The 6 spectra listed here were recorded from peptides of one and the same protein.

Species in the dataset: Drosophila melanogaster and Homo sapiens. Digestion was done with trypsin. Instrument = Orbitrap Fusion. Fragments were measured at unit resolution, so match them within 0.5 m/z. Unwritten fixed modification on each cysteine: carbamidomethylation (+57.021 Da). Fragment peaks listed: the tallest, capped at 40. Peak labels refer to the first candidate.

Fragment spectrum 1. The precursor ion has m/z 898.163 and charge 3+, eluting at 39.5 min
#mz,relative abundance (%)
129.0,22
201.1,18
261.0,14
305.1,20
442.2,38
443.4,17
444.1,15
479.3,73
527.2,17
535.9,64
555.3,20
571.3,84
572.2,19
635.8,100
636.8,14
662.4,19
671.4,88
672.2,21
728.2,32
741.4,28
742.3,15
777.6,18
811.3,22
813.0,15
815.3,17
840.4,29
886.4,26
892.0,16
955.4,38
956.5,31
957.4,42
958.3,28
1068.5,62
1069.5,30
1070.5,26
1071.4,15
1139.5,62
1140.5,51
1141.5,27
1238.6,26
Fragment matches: 305.1 y3 | 442.2 y4 | 555.3 y5 | 741.4 y7 | 840.4 y8 | 955.4 y9 | 1068.5 y10 | 1139.5 y11 | 1238.6 y12 | 815.3 b7 | 886.4 b8 | 957.4 b9 | 479.3 b9++ | 535.9 b10++ | 571.3 b11++ | 635.8 b12++ | 671.4 b13++ | 728.2 b14++ | 777.6 b15++ | 813.0 b16++ | 129.0 y1-H2O | 201.1 y2-NH3 | 662.4 b13-H2O++ | 742.3 y7 isotope | 958.3 b9 isotope | 1140.5 y11 isotope
ID: KIQDCAVAALAEALVALDVSVIHSAK [firm]

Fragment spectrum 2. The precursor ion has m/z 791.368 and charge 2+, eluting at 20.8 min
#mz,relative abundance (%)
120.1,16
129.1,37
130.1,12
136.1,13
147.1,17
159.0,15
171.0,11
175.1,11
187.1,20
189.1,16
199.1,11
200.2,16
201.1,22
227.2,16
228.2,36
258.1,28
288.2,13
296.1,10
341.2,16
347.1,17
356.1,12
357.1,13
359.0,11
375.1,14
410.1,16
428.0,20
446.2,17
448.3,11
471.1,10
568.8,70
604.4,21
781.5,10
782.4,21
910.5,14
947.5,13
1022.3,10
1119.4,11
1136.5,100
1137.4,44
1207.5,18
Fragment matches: 147.1 y1 | 347.1 y3 | 448.3 y4 | 910.5 y8 | 1136.5 y10 | 568.8 y10++ | 1207.5 y11 | 604.4 y11++ | 189.1 b2 | 375.1 b4 | 446.2 b5 | 129.1 y1-H2O | 1022.3 y9-NH3 | 171.0 b2-H2O | 228.2 b3-H2O | 357.1 b4-H2O | 782.4 p-H2O++ | 120.1 imm(F) | 1137.4 y10 isotope
ID: STGEAPEEDAFTSLK [firm]

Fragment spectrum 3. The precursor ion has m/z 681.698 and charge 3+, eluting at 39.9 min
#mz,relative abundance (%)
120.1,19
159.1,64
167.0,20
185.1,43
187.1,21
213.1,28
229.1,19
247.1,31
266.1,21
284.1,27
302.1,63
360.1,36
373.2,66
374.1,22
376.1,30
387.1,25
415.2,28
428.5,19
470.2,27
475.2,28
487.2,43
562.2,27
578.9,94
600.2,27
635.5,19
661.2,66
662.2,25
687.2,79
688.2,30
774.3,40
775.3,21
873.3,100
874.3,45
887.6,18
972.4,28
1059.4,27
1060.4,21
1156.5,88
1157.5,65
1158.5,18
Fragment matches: 373.2 y3 | 487.2 y4 | 600.2 y5 | 687.2 y6 | 873.3 y7 | 972.4 y8 | 1059.4 y9 | 1156.5 y10 | 578.9 y10++ | 635.5 y11++ | 302.1 b3 | 415.2 b4 | 562.2 b5 | 661.2 b6 | 774.3 b7 | 470.2 y4-NH3 | 187.1 y3++ or b2 | 120.1 imm(F) | 159.1 imm(W) | 374.1 y3 isotope | 662.2 b6 isotope | 688.2 y6 isotope | 775.3 b7 isotope | 874.3 y7 isotope | 1060.4 y9 isotope | 1157.5 y10 isotope
ID: ADDLFVIIPSVWSLNPEK [firm]

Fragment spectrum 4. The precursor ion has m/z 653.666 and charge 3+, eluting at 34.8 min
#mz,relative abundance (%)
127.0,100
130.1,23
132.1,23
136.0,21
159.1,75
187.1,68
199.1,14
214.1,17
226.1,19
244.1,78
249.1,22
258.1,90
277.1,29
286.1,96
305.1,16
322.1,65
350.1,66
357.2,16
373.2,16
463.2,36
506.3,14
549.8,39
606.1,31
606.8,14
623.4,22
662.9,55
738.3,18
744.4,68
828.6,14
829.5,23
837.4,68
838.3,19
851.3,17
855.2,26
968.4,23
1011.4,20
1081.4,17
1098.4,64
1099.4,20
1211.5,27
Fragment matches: 244.1 y2 | 357.2 y3 | 623.4 y5 | 738.3 y6 | 851.3 y7 | 1011.4 y8 | 506.3 y8++ | 1098.4 y9 | 549.8 y9++ | 1211.5 y10 | 606.1 y10++ | 662.9 y11++ | 744.4 y12++ | 837.4 y13++ | 286.1 b2 | 130.1 y1-NH3 | 226.1 y2-H2O | 1081.4 y9-NH3 | 828.6 y13-H2O++ | 258.1 a2 | 136.0 imm(Y) | 159.1 imm(W) | 1099.4 y9 isotope
ID: VWWYLLSCLDHELPK [firm]

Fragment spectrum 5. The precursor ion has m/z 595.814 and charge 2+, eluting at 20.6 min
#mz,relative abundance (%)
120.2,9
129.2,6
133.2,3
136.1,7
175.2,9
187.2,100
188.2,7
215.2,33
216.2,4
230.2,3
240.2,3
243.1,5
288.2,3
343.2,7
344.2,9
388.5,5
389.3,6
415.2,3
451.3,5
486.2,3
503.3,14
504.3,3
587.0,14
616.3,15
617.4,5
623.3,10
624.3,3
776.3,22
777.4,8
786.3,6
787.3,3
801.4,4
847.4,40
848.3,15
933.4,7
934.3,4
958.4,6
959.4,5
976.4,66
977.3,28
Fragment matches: 175.2 y1 | 288.2 y2 | 389.3 y3 | 503.3 y4 | 616.3 y5 | 776.3 y6 | 847.4 y7 | 976.4 y8 | 215.2 b2 | 344.2 b3 | 415.2 b4 | 486.2 y4-NH3 | 958.4 y8-H2O | 187.2 a2 | 587.0 p-H2O++ | 504.3 y4 isotope | 617.4 y5 isotope | 777.4 y6 isotope | 848.3 y7 isotope | 977.3 y8 isotope
ID: TLEACLNTLR [firm]

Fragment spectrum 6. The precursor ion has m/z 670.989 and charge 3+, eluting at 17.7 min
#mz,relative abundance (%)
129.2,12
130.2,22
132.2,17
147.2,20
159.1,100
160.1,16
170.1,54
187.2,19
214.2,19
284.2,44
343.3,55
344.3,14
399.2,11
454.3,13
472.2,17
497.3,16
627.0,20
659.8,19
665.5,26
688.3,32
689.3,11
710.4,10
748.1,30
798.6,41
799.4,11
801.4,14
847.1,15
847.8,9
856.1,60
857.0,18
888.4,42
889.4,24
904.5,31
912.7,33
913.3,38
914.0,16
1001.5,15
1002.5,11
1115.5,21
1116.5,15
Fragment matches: 147.2 y1 | 343.3 y3 | 472.2 y4 | 688.3 y6 | 801.4 y7 | 888.4 y8 | 1001.5 y9 | 1115.5 y10 | 627.0 y11++ | 748.1 y14++ | 798.6 y15++ | 856.1 y16++ | 913.3 y17++ | 130.2 y1-NH3 | 454.3 y4-H2O | 710.4 y13-H2O++ | 847.1 y16-H2O++ | 399.2 b3-NH3 | 159.1 imm(W) | 689.3 y6 isotope | 889.4 y8 isotope | 1002.5 y9 isotope | 1116.5 y10 isotope
ID: WNDTGNAHNISISEEPVK [firm]

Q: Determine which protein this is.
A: Telomere-associated protein RIF1 (Rif1, Q9XZ34, Drosophila melanogaster).

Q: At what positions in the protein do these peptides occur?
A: KIQDCAVAALAEALVALDVSVIHSAK (76-101), VWWYLLSCLDHELPK (220-234), TLEACLNTLR (614-623), ADDLFVIIPSVWSLNPEK (691-708), STGEAPEEDAFTSLK (1179-1193), WNDTGNAHNISISEEPVK (1194-1211).

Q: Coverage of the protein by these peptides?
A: A total of 102 of 1416 residues (7%).